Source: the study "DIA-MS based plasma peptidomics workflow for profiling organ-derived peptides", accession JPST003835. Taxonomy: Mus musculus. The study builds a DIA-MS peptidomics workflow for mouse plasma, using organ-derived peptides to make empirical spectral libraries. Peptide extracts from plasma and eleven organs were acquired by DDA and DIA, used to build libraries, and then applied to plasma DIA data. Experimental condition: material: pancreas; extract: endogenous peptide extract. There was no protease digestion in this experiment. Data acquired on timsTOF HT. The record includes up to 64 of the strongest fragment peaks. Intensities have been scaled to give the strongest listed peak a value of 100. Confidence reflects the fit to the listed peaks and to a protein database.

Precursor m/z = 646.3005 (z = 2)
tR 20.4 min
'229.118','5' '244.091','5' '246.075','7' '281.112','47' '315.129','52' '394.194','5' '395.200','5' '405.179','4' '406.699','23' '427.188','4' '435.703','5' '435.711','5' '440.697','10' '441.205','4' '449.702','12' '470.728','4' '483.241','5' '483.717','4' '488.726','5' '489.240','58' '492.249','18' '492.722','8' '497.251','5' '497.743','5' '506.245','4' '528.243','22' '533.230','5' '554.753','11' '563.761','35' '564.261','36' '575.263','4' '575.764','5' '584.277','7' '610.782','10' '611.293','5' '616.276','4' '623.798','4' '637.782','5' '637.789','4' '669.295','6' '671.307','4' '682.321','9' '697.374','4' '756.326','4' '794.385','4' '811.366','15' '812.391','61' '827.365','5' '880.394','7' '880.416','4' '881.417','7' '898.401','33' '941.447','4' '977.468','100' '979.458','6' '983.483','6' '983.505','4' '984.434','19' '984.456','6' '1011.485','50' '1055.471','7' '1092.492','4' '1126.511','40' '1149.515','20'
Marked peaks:
internal LD 229.118
internal AGD 244.091
y2 281.112
b4 315.129
y3 394.194
b9-18(2+) 440.697
b9(2+) 449.702
y8(2+) 489.240
b10(2+) 506.245
b11-18(2+) 554.753
b11(2+) 563.761
b11(2+) M+1 564.261
y10(2+) 575.263
y10(2+) M+1 575.764
internal PNRES 584.277
y11(2+) 610.782
precursor-17(2+) 637.789
b7 682.321
b8 811.366
b9-18 880.394
y7 880.416
b9 898.401
y8 977.468
a10 983.483
b10 1011.485
y9 1092.492
b11 1126.511
y10 1149.515
ID: AAGDPNRESLDF
Certainty: 99%
Formula: C54H82N16O21
Precursor mass error: +1.9 ppm
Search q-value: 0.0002
Taxon: Mus musculus
Precursor neutral mass: 1290.586 Da
Order not shown by the fragments: N6-R7